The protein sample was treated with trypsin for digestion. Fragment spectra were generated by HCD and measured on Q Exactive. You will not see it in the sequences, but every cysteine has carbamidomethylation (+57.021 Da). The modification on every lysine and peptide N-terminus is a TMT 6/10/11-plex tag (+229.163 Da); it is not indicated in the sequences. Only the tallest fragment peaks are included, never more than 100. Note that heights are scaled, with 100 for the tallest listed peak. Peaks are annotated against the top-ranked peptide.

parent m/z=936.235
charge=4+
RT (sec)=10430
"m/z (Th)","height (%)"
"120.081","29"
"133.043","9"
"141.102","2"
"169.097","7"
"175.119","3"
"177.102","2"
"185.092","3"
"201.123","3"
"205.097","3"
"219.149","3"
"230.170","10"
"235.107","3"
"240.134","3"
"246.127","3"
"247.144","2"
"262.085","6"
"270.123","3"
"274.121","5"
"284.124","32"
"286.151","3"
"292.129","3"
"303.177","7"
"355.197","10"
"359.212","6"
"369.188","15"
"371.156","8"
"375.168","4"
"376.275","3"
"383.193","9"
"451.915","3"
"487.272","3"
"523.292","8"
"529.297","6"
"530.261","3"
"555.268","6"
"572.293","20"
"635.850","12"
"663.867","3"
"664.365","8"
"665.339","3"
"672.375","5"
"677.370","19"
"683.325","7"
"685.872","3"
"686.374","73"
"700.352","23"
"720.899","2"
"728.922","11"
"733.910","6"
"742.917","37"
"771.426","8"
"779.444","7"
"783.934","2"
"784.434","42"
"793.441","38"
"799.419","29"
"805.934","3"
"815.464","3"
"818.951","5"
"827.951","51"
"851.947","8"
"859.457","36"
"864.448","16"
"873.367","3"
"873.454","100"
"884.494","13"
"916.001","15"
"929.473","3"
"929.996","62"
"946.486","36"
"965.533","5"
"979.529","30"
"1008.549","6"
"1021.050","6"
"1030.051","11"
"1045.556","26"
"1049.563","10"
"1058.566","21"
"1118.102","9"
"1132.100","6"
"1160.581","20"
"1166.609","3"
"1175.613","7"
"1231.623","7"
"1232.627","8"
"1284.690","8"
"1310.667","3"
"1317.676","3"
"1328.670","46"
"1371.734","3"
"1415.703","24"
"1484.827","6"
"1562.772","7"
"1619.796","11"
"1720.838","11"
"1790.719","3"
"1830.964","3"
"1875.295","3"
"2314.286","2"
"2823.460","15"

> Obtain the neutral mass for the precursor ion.
3740.911 Da, the result of (m/z minus 1.00728) times 4.

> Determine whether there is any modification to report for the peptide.
Reportable modification: yes; oxidation on M28.

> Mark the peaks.
mz,ion
175.119,y1 +R
303.177,y2 +Q
359.212,b1 +E
487.272,b2 +Q
635.850,b9^2+
1371.734,b10 +T
686.374,b10^2+
1484.827,b11 +I
742.917,b11^2+
793.441,b12^2+ +T
873.454,b13^2+ +C
929.996,b14^2+ +L
979.529,b15^2+ +V
1030.051,b16^2+ +T
1058.566,b17^2+ +G
1132.100,b18^2+ +F
1175.613,b19^2+ +S
286.151,y2-NH3
572.293,y4-CH4SO
700.352,y5-CH4SO
799.419,y6-CH4SO
946.486,y7-CH4SO
1045.556,y8-CH4SO
1160.581,y9-CH4SO
1231.623,y10-CH4SO
1328.670,y11-CH4SO
1415.703,y12-CH4SO
1720.838,y15-CH4SO
1562.772,y27-H2O^2+
1619.796,y28-NH3^2+
677.370,b10-H2O^2+
733.910,b11-H2O^2+
784.434,b12-H2O^2+
864.448,b13-H2O^2+
1021.050,b16-H2O^2+
1049.563,b17-H2O^2+
1166.609,b19-H2O^2+
141.102,internal PA-CO
169.097,internal PA
177.102,internal GF-CO
185.092,internal SP
201.123,internal VT
205.097,internal GF
219.149,internal VF-CO
235.107,internal FS
246.127,internal CL-CO
247.144,internal VF
262.085,internal TC
274.121,internal CL
284.124,internal PAD
292.129,internal GFS
371.156,internal SPAD
375.168,internal ITC
383.193,internal PADV
530.261,internal PADVF
120.081,Imm-F
133.043,Imm-C(cam)
230.170,intact tag
1232.627,y10-CH4SO isotope

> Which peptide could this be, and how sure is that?
* EQLNLRESATITCLVTGFSPADVFVQWM(ox)QR [90%]

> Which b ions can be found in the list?
b1, b2, b9, b10, b11, b12, b13, b14, b15, b16, b17, b18 and b19.

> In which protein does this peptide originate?
Immunoglobulin heavy constant mu (IGHM, P01871), residues 339 to 368; the same sequence is also encoded elsewhere (other genes: 1).

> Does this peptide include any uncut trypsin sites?
1; cleavage was missed after R6.

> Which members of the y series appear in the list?
y1 and y2.